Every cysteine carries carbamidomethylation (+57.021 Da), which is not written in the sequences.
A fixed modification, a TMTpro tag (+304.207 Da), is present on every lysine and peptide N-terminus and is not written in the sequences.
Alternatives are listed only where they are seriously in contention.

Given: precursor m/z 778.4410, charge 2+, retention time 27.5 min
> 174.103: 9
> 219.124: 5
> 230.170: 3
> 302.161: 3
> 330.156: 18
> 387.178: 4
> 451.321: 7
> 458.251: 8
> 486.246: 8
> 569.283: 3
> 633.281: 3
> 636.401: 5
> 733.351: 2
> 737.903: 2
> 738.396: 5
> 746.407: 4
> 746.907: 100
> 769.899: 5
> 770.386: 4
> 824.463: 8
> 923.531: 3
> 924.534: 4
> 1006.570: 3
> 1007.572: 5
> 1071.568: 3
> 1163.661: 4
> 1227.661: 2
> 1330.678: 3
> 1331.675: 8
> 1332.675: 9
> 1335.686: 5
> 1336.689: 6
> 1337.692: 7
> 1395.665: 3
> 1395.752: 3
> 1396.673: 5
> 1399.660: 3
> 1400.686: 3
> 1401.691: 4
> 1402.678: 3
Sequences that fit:
#1 EMQNAAGVK	40%
Observed mass: 1554.867 Da
Annotation: {"y1+": 451.321}

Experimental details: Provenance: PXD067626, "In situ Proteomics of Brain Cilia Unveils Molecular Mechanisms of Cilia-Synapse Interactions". Sample organism: Mus musculus. Streptavidin bead enrichment of biotinylated proteins, on-bead trypsin digestion, TMTpro labelling, pooling, high-pH reversed-phase fractionation (6 or 12 fractions); nanoLC on Accucore C18 with FAIMS on Orbitrap Exploris 480 or Ascend, HCD MS2. Sample conditions: extract: streptavidin-enriched biotinylated proteins; fraction: fraction 5. Protease used: trypsin. The fragments were produced by HCD.